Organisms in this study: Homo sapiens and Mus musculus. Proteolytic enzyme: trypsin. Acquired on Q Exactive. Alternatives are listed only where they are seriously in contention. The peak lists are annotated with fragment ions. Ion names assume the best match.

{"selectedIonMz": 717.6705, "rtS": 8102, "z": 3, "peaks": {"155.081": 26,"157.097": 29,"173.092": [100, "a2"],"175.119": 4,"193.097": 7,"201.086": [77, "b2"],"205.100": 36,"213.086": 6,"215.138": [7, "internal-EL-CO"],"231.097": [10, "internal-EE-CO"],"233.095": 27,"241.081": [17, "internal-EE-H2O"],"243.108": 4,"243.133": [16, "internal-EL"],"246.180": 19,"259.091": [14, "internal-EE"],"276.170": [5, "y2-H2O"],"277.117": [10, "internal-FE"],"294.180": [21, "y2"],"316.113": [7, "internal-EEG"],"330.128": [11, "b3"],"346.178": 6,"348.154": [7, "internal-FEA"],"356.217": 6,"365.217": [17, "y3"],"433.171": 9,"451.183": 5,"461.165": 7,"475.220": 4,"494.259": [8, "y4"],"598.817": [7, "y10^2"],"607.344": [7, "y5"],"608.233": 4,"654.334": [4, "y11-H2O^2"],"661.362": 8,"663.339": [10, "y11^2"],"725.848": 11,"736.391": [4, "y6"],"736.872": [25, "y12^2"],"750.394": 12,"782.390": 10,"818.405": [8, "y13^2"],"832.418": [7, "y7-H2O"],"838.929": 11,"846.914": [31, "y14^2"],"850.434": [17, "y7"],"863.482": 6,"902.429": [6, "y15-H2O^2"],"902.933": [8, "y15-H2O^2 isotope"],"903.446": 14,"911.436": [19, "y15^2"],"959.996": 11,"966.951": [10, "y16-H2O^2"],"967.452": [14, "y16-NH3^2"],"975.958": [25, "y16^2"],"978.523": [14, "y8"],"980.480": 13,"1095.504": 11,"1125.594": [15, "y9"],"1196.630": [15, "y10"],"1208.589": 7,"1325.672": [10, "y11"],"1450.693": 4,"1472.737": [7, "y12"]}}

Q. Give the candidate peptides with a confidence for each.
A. AEEEGYFEAFKNELEAFK
How sure: very high, 99%
Competing matches: none close

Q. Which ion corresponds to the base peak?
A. m/z 173.092, ion a2, the first 2 residues (AE), charge 1+, minus CO.